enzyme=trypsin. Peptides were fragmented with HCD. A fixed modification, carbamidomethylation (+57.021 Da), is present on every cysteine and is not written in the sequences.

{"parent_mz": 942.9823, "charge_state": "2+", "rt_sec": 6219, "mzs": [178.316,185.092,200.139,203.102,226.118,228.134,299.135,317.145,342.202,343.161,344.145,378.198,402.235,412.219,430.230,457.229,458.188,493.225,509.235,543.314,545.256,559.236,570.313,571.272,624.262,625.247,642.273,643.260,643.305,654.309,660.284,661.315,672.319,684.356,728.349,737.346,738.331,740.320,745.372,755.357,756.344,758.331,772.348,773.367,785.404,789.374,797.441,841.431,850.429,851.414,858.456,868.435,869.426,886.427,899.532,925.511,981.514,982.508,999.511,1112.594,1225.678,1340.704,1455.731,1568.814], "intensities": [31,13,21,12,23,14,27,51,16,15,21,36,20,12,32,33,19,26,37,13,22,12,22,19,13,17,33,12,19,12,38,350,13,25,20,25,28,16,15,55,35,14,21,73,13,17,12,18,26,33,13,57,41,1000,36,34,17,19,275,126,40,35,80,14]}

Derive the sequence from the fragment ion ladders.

Charge 2+ and m/z 942.9823 put the neutral mass of the precursor at 1883.950 Da.

For the y series, read from the C-terminus and start from water plus a proton (19.018):
y? 378.198: +359.180 = unidentified residues
y? 493.225: +115.027 = D
y? 661.315: +168.090 = maybe A + P; order not shown
y? 789.374: +128.059 = Q
y? 886.427: +97.053 = P
y? 999.511: +113.084 = L/I
y? 1112.594: +113.083 = L/I
y? 1225.678: +113.084 = L/I
y? 1340.704: +115.026 = D
y? 1455.731: +115.027 = D
y? 1568.814: +113.083 = L/I
Final y -> MH+: 316.14 = maybe C(+57.02) + R; order not shown

The b series goes from the N-terminus, and its starting value is a proton (1.007):
b2 203.102: +202.095 = maybe A + M, or T + T; order not shown
b3 317.145: +114.043 = N
b4 430.230: +113.085 = L/I
b5 545.256: +115.026 = D
b6 660.284: +115.028 = D
b7 773.367: +113.083 = L/I

So far the sequence reads (202.095 Da)NLDDLLLPQ(168.090 Da)D(359.180 Da), with masses in place of the unread parts. L = Leu or Ile.

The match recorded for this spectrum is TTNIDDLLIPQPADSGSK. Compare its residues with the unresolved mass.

202.095 Da is TT, whose residues add up to 202.095.
168.090 Da is PA, whose residues add up to 168.090.
359.180 Da is SGSK, whose residues add up to 359.180.
Its calculated mass is 1883.948 Da, and the precursor gives 1883.950.

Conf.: 99%
Peaks accounted for: 185.09 b2-H2O; 200.14 internal NI-CO; 203.10 b2; 226.12 internal PQ; 228.13 internal NI; 299.14 b3-H2O; 317.15 b3; 342.20 internal DLL; 343.16 internal NID; 344.15 internal IDD; 378.20 y4; 402.24 a4; 412.22 b4-H2O; 430.23 b4; 457.23 internal IDDL; 458.19 internal NIDD; 493.23 y5; 509.24 internal PQPAD; 545.26 b5; 642.27 b6-H2O; 643.26 b6-NH3; 643.31 y7-H2O; 660.28 b6; 661.32 y7; 745.37 a7; 755.36 b7-H2O; 756.34 b7-NH3; 772.35 y8-NH3; 773.37 b7; 789.37 y8; 868.44 b8-H2O; 869.43 b8-NH3; 886.43 y9; 982.51 b9-NH3; 999.51 y10; 1112.59 y11; 1225.68 y12; 1340.70 y13; 1455.73 y14; 1568.81 y15